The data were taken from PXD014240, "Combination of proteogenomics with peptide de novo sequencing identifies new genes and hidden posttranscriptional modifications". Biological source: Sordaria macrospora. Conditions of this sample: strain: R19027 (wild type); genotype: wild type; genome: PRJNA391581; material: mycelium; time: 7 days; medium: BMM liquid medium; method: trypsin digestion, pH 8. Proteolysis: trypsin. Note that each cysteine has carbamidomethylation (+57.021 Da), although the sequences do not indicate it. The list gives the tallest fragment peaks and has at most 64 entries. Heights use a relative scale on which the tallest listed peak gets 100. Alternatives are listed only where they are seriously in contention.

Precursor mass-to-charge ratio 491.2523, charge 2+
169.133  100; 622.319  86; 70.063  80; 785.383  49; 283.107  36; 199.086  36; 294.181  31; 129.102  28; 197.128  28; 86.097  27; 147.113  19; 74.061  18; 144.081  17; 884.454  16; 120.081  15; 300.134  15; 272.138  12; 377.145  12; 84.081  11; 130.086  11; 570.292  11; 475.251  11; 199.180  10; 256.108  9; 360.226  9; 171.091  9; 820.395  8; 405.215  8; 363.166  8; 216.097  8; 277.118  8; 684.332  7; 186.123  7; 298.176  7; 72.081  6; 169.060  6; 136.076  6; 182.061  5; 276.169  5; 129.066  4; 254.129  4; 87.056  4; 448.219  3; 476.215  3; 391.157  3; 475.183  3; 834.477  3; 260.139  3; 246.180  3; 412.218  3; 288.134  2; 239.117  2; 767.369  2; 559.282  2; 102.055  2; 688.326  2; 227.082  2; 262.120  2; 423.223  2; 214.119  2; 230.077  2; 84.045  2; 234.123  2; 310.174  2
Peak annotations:
a2	169.133
y6	785.383
y2	294.181
y1-H2O	129.102
b2	197.128
y1	147.113
imm(T)	74.061
y7	884.454
imm(F)	120.081
imm(K-NH3)	84.081
y1-NH3	130.086
y4	570.292
y3-H2O	405.215
int. TNF	363.166
int. TN	216.097
int. FE	277.118
y5	684.332
b3	298.176
imm(V)	72.081
y2-H2O	276.169
imm(N)	87.056
b4	412.218
y6-H2O	767.369
b5	559.282
imm(E)	102.055
b6	688.326
int. NF	262.120
y3	423.223
imm(E-H2O)	84.045
int. NF-CO	234.123
Proposed peptide: PVTNFEFK
ID confidence: 90%
Chemical formula: C47H68N10O13
Calculated mass: 980.4967 Da
Precursor mass error: -6.8 ppm
Bond coverage: 7 of 7
Protein match: homogentisate 1,2-dioxygenase (SMACR_00712, A0A8S8ZWT7)
Protein positions: 2-9
Species: Sordaria macrospora
Measured neutral mass: 980.490 Da